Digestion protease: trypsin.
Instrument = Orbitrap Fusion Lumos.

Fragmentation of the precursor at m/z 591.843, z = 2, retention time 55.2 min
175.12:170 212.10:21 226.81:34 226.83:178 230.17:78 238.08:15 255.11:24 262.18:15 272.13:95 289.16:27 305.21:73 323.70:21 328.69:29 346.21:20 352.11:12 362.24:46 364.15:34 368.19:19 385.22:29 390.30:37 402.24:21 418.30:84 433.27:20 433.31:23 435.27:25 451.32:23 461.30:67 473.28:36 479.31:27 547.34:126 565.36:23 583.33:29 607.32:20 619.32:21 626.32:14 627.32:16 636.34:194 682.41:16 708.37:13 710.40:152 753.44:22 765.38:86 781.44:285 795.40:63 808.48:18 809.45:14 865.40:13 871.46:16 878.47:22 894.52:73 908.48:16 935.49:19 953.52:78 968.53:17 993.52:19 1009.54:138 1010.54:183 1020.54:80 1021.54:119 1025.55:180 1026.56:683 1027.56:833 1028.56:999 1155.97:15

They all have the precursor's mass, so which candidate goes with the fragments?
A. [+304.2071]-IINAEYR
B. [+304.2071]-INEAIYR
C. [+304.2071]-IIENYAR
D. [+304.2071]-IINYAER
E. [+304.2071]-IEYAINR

E
Count of matched b and y ions: 3 for A, 3 for B, 3 for C, 4 for D and 11 for E.

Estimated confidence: 0.99
Marked peaks: 175.12 y1, 289.16 y2, 402.24 y3, 473.28 y4, 636.34 y5, 765.38 y6, 418.30 b1, 547.34 b2, 710.40 b3, 781.44 b4, 894.52 b5, 272.13 y2-NH3, 385.22 y3-NH3, 619.32 y5-NH3, 390.30 a1, 682.41 a3, 753.44 a4, 583.33 prec-NH3^2, 364.15 EYA internal, 305.21 intact tag